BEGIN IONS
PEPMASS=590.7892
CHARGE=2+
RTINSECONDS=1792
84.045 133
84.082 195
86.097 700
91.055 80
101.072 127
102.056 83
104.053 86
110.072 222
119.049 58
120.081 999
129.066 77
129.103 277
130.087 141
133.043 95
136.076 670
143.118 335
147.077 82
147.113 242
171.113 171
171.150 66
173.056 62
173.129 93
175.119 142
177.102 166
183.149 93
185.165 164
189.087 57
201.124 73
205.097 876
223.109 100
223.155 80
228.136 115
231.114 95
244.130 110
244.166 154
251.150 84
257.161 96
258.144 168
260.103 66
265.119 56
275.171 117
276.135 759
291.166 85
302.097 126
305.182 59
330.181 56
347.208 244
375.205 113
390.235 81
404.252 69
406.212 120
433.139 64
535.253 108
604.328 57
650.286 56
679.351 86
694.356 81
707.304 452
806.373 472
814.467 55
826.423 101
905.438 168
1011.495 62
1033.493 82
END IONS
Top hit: FGAVVGDEMQK (almost certain, 99%)
Formula: C51H81N13O17S | Precursor mass error: +3.8 ppm | Share of listed intensity explained: 64% | Cleavages seen: 10 of 10 | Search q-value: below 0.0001 | Neutral mass: 1179.564 Da | Order not fixed by the main ion series: none
Marked peaks: 84.045 E-H2O immonium | 84.082 K-NH3 immonium | 101.072 Q immonium | 102.056 E immonium | 104.053 M immonium | 120.081 F immonium | 129.066 internal GA | 129.103 y1-H2O+ | 130.087 y1-NH3+ | 143.118 internal AV-CO | 147.113 y1+ | 171.113 internal AV | 173.056 internal GD | 177.102 a2+ | 205.097 b2+ | 228.136 internal GAV | 257.161 y2-H2O+ | 258.144 y2-NH3+ | 275.171 y2+ | 276.135 b3+ | 302.097 internal GDE | 347.208 a4+ | 375.205 b4+ | 406.212 y3+ | 433.139 internal GDEM | 535.253 y4+ | 650.286 y5+ | 707.304 y6+ | 806.373 y7+ | 905.438 y8+ | 1033.493 y10+

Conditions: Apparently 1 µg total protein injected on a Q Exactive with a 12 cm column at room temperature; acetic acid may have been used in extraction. Digestion was done with trypsin. MS/MS fragmentation: HCD.